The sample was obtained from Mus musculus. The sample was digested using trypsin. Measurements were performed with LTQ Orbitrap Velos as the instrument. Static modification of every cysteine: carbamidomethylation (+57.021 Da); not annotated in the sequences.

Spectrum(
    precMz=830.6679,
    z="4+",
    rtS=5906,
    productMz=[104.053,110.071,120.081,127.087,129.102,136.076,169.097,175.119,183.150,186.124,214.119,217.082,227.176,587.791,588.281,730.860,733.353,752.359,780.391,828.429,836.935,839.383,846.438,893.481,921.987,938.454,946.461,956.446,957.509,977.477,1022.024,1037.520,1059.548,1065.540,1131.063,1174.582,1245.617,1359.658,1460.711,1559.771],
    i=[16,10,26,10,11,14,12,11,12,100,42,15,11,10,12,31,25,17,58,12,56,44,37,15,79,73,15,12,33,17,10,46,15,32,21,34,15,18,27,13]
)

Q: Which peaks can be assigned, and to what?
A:
y1	175.119
y8	752.359
y9	839.383
y10	938.454
y11	1037.520
y12	1174.582
y12++	587.791
y13	1245.617
y14	1359.658
y15	1460.711
y15++	730.860
y16	1559.771
y16++	780.391
y17++	836.935
y18++	893.481
y19++	921.987
y20++	957.509
y21++	1022.024
y22++	1065.540
y23++	1131.063
b2	214.119
b10	946.461
b11	1059.548
y17-NH3++	828.429
a2	186.124
int(SE)	217.082
int(LI)	227.176
immonium M	104.053
immonium H	110.071
immonium F	120.081

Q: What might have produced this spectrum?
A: NVPLSSGSGFIMSEAGLIVTNAHVVSSSSTASGR - almost certain